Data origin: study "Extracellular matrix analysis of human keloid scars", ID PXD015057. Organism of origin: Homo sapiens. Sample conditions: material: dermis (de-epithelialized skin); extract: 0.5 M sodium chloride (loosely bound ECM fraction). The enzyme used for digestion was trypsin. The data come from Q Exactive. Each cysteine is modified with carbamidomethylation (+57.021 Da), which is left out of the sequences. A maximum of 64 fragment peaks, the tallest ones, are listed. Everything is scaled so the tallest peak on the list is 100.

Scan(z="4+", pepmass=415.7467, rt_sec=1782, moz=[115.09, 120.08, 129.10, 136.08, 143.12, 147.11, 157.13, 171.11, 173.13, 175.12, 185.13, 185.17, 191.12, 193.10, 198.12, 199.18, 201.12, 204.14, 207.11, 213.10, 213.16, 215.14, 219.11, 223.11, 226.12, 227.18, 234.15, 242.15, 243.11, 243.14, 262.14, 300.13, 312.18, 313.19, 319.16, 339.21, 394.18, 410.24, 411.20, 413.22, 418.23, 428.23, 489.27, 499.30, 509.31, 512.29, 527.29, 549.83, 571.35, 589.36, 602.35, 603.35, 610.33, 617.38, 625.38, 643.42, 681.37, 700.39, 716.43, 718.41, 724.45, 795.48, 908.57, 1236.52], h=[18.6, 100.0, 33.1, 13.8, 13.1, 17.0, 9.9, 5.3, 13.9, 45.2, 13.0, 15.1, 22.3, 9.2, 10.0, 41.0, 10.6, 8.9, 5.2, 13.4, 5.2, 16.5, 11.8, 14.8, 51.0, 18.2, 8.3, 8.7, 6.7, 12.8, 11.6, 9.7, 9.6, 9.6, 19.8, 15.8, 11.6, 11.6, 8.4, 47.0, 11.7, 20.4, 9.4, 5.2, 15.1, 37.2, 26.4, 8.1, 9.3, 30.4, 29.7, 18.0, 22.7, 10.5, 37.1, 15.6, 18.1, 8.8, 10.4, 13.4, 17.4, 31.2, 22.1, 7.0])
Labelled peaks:
* 175.12 = y1
* 207.11 = y3 2+
* 226.12 = b2-NH3
* 300.13 = internal NQG
* 312.18 = y2
* 313.19 = y5 2+
* 339.21 = internal PQI
* 410.24 = internal PQIA
* 411.20 = b4-NH3
* 413.22 = y3
* 428.23 = b4
* 499.30 = a5
* 509.31 = internal PQIAV
* 512.29 = y4
* 527.29 = b5
* 625.38 = y5
* 724.45 = y6
* 795.48 = y7
* 908.57 = y8
Candidates:
#1 KNQGVPQIAVLVTHR (confidence 99%)
Mods: none; Mass error: -0.2 ppm; Matched intensity: 37%; Cleavages seen: 10 of 14; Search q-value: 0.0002; Protein match: Collagen alpha-6(VI) chain (COL6A6, A6NMZ7); Location: 328-342; Observed mass: 1658.958 Da